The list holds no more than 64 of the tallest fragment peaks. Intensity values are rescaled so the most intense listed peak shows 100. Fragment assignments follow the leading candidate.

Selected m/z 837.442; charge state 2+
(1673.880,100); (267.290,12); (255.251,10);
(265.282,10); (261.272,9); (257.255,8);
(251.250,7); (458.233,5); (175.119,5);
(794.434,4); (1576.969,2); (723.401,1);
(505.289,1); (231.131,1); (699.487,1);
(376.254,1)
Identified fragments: 175.119 y1, 458.233 y4, 376.254 b1, 505.289 b2, 723.401 b4, 794.434 b5, 1673.880 p
Hits:
  [TMTpro]-AEFAAPPLDAPDR (good)
Modified residues: a TMTpro tag on the N-terminus
Molecular formula: C69[13C]7H117N17[15N]2O23
Calculated mass: 1672.8745 Da
Share of listed intensity explained: 66%
Protein: Exosome complex component RRP43 (Exosc8, A0A9J7F922)
Measured neutral mass: 1672.869 Da
Residues whose order the peaks leave open: F3-A4, P6-D9, A10-D12

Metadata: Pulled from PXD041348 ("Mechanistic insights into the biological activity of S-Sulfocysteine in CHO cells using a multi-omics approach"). The specimen is from Cricetulus griseus. The sample: run type: fraction series; strain: CHO-K1 GS; material: cells; extract: tryptic peptides, high pH reversed-phase fraction; fraction: fraction 1. The sample was digested using trypsin. For these measurements the instrument was timsTOF Pro.